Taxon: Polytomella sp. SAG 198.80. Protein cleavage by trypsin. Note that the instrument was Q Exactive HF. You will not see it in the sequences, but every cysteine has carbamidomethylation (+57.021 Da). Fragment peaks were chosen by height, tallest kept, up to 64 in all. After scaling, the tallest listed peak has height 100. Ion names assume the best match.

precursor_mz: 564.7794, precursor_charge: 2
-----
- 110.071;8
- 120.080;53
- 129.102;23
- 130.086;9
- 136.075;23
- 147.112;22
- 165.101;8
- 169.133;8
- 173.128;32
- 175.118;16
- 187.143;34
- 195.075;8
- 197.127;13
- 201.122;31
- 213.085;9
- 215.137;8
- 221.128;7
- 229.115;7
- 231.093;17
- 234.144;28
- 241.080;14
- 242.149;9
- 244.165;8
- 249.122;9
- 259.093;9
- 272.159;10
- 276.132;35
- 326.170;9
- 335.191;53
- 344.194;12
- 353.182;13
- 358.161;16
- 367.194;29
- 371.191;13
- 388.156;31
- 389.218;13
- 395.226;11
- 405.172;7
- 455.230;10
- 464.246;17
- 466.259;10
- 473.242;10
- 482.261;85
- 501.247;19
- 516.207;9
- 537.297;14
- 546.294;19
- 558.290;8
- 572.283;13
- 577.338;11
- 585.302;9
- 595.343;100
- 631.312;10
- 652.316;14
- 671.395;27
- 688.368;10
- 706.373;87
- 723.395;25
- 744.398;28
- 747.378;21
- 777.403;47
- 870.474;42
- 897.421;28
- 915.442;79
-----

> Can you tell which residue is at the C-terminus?
Lysine, written K.

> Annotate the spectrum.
{"147.112": "y1", "234.144": "y2", "335.191": "y3", "482.261": "y4", "595.343": "y5", "723.395": "y6", "870.474": "y7", "259.093": "b2", "129.102": "y1-H2O", "130.086": "y1-NH3", "464.246": "y4-H2O", "577.338": "y5-H2O", "706.373": "y6-NH3", "241.080": "b2-H2O", "388.156": "b3-H2O", "516.207": "b4-H2O", "231.093": "a2", "221.128": "int(FT-CO)", "242.149": "int(QI)", "249.122": "int(FT)", "276.132": "int(FQ)", "389.218": "int(FQI)", "405.172": "int(EFQ)", "120.080": "imm F"}

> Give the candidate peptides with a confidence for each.
EEFQIFTSK
Assignment confidence: very high, 99%

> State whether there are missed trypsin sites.
No missed sites.

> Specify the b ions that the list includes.
b2.

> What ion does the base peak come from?
The peak at m/z 595.343 belongs to y5, i.e. the last 5 residues (IFTSK), charge 1+.

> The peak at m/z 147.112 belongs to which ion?
The ion observed at m/z 147.112 is y1. It represents the last residue (K), charge 1+.